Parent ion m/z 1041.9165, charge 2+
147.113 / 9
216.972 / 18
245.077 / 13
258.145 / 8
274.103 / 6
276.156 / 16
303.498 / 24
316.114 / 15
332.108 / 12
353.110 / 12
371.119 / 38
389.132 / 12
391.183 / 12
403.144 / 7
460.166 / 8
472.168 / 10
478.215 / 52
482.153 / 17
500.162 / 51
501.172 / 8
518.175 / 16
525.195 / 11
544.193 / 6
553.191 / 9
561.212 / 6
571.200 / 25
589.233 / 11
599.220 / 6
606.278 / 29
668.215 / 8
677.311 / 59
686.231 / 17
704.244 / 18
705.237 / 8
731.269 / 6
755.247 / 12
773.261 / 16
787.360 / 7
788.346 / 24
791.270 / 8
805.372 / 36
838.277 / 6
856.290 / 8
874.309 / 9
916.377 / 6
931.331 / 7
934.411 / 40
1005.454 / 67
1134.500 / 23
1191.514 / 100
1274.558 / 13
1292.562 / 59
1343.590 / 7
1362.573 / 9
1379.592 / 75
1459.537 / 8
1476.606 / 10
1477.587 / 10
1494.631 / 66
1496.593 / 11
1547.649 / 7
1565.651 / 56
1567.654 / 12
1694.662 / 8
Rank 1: EGSDEADSTGEAEQAQSDEK
How sure: 0.99
Close rivals: n/a
Elemental formula: C79H123N23O43
Intensity explained: 82%
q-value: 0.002
Protein's organism: Drosophila melanogaster
Annotation: 147.113 is y(1)+, 245.077 is int DE, 258.145 is y(2)-H2O+, 274.103 is b(3)+, 276.156 is y(2)+, 316.114 is int DEA, 332.108 is int SDE, 371.119 is b(4)-H2O+, 389.132 is b(4)+, 391.183 is y(3)+, 403.144 is int SDEA, 460.166 is int QSDE, 478.215 is y(4)+, 500.162 is b(5)-H2O+, 518.175 is b(5)+, 571.200 is b(6)-H2O+, 606.278 is y(5)+, 677.311 is y(6)+, 686.231 is b(7)-H2O+, 704.244 is b(7)+, 773.261 is b(8)-H2O+, 787.360 is y(7)-H2O+, 788.346 is y(7)-NH3+, 791.270 is b(8)+, 805.372 is y(7)+, 874.309 is b(9)-H2O+, 931.331 is b(10)-H2O+, 934.411 is y(8)+, 1005.454 is y(9)+, 1134.500 is y(10)+, 1191.514 is y(11)+, 1274.558 is y(12)-H2O+, 1292.562 is y(12)+, 1362.573 is y(13)-NH3+, 1379.592 is y(13)+, 1459.537 is b(15)-H2O+, 1476.606 is y(14)-H2O+, 1477.587 is y(14)-NH3+, 1494.631 is y(14)+, 1547.649 is y(15)-H2O+, 1565.651 is y(15)+

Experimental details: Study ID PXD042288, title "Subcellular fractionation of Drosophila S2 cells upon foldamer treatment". Sample origin: Drosophila melanogaster. The sample: material: cultured cells; medium: Schneider's Drosophila medium; time: 48 h. The proteins underwent trypsin digestion. Instrument and fragmentation method: Q Exactive HF, HCD.